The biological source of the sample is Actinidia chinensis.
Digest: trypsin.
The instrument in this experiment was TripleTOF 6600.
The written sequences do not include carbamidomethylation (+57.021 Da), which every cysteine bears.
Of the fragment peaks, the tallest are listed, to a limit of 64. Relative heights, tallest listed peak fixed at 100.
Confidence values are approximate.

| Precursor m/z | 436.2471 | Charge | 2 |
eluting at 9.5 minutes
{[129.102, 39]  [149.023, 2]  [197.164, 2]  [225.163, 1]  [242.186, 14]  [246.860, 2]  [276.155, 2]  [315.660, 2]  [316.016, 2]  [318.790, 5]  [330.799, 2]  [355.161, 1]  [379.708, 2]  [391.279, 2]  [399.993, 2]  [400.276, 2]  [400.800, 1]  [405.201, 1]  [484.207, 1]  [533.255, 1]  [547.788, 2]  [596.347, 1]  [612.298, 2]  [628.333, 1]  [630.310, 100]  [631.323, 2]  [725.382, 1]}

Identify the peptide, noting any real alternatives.
LKPQEEK
Estimated confidence: confident

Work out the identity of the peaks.
276.16: y2, 405.20: y3, 533.26: y4, 630.31: y5, 315.66: y5^2, 379.71: y6^2, 242.19: b2, 596.35: b5, 725.38: b6, 129.10: y1-H2O, 612.30: y5-H2O, 225.16: b2-NH3, 355.16: internal PQE, 484.21: internal PQEE

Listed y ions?
y2, y3, y4, y5 and y6.